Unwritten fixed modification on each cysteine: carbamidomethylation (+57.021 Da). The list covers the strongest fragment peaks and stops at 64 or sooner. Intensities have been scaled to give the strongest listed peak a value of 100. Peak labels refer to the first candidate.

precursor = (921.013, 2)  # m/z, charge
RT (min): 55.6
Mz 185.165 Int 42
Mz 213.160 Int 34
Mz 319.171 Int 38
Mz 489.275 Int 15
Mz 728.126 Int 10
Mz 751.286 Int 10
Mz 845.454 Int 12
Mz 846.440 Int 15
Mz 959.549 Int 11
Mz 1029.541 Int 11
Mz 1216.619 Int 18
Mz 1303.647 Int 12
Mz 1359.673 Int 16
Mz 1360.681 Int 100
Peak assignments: a2 at 185.165, b2 at 213.160, y3 at 319.171, y5 at 489.275, y8 at 845.454, y14 at 1359.673
Putative peptide: VILGVGSGEALNEIAVSGR (probable, 90%)
Modifications: none | Chemical formula: C79H137N23O27 | Calculated mass: 1840.0054 Da | Intensity explained: 46% | Backbone bonds with an ion: 5 of 18 | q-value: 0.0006 | From protein: F420-dependent glucose-6-phosphate dehydrogenase (fgd, A0A9R0NWI9) | Location: 99-117

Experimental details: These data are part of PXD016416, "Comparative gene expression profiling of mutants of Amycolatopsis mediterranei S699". The sample was sourced from Amycolatopsis mediterranei S699. The sample: material: cells. The protein sample was treated with trypsin for digestion. Mass spectrometer used: Q Exactive.